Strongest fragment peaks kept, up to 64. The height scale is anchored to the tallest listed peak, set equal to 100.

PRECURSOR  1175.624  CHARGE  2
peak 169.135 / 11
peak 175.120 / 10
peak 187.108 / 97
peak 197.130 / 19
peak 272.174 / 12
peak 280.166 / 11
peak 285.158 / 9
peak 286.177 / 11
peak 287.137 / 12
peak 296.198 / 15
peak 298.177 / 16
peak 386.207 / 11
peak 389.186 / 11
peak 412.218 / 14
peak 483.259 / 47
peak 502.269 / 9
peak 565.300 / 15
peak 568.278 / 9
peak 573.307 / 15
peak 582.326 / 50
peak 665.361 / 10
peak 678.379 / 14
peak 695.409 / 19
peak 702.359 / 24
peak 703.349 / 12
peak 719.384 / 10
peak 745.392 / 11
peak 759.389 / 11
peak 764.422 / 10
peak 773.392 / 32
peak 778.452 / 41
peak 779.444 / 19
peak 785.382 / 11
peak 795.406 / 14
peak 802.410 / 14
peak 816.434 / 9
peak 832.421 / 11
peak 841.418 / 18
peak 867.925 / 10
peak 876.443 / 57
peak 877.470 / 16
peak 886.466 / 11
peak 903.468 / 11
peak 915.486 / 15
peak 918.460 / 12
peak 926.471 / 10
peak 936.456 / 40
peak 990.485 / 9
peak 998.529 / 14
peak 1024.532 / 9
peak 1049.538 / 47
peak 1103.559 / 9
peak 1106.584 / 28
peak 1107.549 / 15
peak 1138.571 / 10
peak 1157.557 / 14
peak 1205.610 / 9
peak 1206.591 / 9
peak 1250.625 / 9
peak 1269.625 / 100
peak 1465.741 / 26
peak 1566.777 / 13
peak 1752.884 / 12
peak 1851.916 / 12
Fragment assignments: 187.11 is y2 +PA | 286.18 is y3 +V | 389.19 is b3 +MKE | 502.27 is b4 +I | 573.31 is b5 +A | 702.36 is b6 +E | 773.39 is b7 +A | 936.46 is b8 +Y | 1049.54 is b9 +L | 1269.63 is b11 +GY | 1465.74 is b13 +PV | 1566.78 is b14 +T | 876.44 is b16 2+ +NA | 832.42 is b15-NH3 2+ | 867.93 is b16-NH3 2+ | 1024.53 is b19-NH3 2+ | 745.39 is a7 | 169.14 is PV-CO internal | 197.13 is PV internal | 280.17 is PVT-H2O internal | 285.16 is NAV internal | 287.14 is TNA internal | 298.18 is PVT internal | 386.21 is VTNA internal | 412.22 is PVTN internal | 483.26 is PVTNA internal | 582.33 is PVTNAV internal
Matches:
1. MKEIAEAYLGYPVTNAVITVPA | firm, 99%
PTMs: none; Chemical formula: C108H172N24O32S; Monoisotopic mass: 2349.2290 Da; Bond coverage: 13 of 21; Protein match: Heat shock 70 kDa protein 1A (HSPA1A, P0DMV8); Protein positions: 127-148; Protein's organism: Homo sapiens; Measured neutral mass: 2349.233 Da; Residues the ladder does not order: M1-E3, G10-Y11, P12-V13, N15-A16, V17-T19, P21-A22

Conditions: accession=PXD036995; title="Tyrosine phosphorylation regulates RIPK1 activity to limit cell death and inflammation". Organism: Homo sapiens. Recorded for this sample: strain: HEK293T; material: cells; genotype: overexpression of Flag-tagged human RIPK1; treatment: anti-Flag pull-down of Flag-RIPK1; extract: anti-Flag immunoprecipitate, in-gel tryptic digest. Digestion: trypsin. Measured on Orbitrap Fusion (HCD).